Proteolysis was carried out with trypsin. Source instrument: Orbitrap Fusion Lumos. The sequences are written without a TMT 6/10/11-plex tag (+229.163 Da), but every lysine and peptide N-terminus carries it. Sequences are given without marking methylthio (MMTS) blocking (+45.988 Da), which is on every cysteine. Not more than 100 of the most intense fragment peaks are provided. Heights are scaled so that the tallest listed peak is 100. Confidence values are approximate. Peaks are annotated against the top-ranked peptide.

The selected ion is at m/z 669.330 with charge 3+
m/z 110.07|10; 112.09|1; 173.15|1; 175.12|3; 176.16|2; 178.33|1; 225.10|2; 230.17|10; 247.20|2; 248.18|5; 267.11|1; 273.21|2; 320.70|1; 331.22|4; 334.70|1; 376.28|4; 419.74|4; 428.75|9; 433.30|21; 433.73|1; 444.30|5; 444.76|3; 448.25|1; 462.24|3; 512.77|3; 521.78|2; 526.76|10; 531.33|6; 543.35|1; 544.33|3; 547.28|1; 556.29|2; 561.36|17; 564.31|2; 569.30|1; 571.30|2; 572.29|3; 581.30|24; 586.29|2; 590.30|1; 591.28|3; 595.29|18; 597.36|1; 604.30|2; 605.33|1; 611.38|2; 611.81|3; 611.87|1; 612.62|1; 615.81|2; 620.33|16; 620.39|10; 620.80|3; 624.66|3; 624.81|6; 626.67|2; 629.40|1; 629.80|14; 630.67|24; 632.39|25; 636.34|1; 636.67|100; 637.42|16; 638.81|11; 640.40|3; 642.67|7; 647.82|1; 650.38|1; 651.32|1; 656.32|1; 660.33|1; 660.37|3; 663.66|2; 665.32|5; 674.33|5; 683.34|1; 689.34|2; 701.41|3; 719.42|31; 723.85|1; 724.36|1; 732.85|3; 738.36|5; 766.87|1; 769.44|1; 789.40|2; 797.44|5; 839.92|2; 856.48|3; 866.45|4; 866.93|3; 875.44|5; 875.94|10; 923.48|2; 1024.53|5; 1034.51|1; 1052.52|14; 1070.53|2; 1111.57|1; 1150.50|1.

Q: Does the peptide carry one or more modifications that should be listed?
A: Yes. Present: phosphorylation on S6.

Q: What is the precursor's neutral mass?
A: It is 2004.968 Da, since (m/z − 1.00728) × 3 gives that value.

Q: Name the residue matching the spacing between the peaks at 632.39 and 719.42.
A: The gap amounts to 87.03; the matching residue is serine (S) at residue mass 87.03.

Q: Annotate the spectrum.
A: 376.28 is y(1) +K; 433.30 is y(2) +G; 561.36 is y(3) +Q; 632.39 is y(4) +A; 719.42 is y(5) +S; 856.48 is y(6) +H; 428.75 is y(6)++; 521.78 is y(8)++ +GE; 331.22 is b(1) +T; 444.30 is b(2) +I; 531.33 is b(3) +S; 334.70 is b(4)++ +H; 797.44 is b(5) +E; 1150.50 is b(8) +S(+79.97)GE; 543.35 is y(3)-H2O; 544.33 is y(3)-NH3; 701.41 is y(5)-H2O; 419.74 is y(6)-H2O++; 512.77 is y(8)-H2O++; 1111.57 is y(9)-H3PO4; 556.29 is y(9)-H3PO4++; 620.80 is y(10)-H3PO4++; 689.34 is y(11)-H3PO4++; 732.85 is y(12)-H3PO4++; 789.40 is y(13)-H3PO4++; 650.38 is b(4)-H2O; 866.45 is b(6)-H3PO4; 433.73 is b(6)-H3PO4++; 923.48 is b(7)-H3PO4; 462.24 is b(7)-H3PO4++; 1052.52 is b(8)-H3PO4; 526.76 is b(8)-H3PO4++; 595.29 is b(9)-H3PO4++; 638.81 is b(10)-H3PO4++; 674.33 is b(11)-H3PO4++; 738.36 is b(12)-H3PO4++; 766.87 is b(13)-H3PO4++; 769.44 is a(5); 636.67 is precursor-H3PO4+++; 663.66 is precursor-NH3+++; 225.10 is internal-SH; 267.11 is internal-HE; 110.07 is Imm-H; 230.17 is cleaved tag

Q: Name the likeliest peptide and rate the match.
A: TISHES(+79.97)GEHSAQGK (prob. 0.99)